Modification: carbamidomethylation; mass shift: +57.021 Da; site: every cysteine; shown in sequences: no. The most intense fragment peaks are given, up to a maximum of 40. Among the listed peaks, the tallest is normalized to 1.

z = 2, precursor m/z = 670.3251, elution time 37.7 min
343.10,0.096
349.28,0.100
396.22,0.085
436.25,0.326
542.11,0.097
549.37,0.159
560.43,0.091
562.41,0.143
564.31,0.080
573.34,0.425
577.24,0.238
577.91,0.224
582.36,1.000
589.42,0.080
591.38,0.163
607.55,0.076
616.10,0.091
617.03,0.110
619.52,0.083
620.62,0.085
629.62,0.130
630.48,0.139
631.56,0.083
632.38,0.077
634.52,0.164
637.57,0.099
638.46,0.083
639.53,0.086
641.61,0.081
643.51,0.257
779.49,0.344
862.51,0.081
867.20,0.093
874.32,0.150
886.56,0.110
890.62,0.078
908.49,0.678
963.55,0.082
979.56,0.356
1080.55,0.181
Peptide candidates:
1) ASTTAEETISAMK | 0.99
Modifications: none; Formula: C54H94N14O23S; Monoisotopic mass: 1338.6337 Da; Mass error: +1.5 ppm; Intensity explained: 50%; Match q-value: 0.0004; Precursor neutral mass: 1338.636 Da; Residues the ladder does not order: A1-S2, E7-T8, A11-K13
Fragment annotation:
349.28 → y3
436.25 → y4
549.37 → y5
582.36 → y11-H2O(2+)
591.38 → y11(2+)
779.49 → y7
886.56 → b9-H2O
890.62 → y8-H2O
908.49 → y8
963.55 → a10
979.56 → y9
1080.55 → y10

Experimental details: Species listed for the study: Mus musculus and Rattus norvegicus. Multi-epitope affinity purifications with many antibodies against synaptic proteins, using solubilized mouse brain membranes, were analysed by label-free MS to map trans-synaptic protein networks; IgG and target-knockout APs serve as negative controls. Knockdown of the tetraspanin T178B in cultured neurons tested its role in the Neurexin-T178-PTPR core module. The proteins had been digested by trypsin. Fragmentation used: CID. The fragment scans are low resolution (about ±0.5 m/z).